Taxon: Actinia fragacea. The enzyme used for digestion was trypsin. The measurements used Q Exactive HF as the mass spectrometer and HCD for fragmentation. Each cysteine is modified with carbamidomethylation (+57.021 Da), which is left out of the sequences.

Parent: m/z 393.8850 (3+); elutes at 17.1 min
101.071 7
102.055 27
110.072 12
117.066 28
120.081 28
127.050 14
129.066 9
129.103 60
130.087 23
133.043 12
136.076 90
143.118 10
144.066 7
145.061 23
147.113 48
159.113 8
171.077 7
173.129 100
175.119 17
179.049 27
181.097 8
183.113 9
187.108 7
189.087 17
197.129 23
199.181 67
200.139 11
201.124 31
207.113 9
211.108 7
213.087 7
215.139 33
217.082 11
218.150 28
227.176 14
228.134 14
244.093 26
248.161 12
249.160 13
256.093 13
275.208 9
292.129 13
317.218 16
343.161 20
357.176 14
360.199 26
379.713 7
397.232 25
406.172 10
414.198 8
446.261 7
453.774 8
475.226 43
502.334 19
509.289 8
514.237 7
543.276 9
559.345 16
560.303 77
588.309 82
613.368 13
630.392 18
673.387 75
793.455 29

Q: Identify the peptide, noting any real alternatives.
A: {"GSEIYQNLKK": "99%"}

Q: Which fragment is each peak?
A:
101.071  imm(Q)
102.055  imm(E)
117.066  a2
127.050  b2-H2O
129.103  y1-H2O
130.087  y1-NH3
136.076  imm(Y)
145.061  b2
147.113  y1
256.093  b3-H2O
275.208  y2
397.232  y6 2+
406.172  int(YQN)
453.774  y7 2+
502.334  y4
509.289  y8-H2O 2+
613.368  y5-NH3
630.392  y5
793.455  y6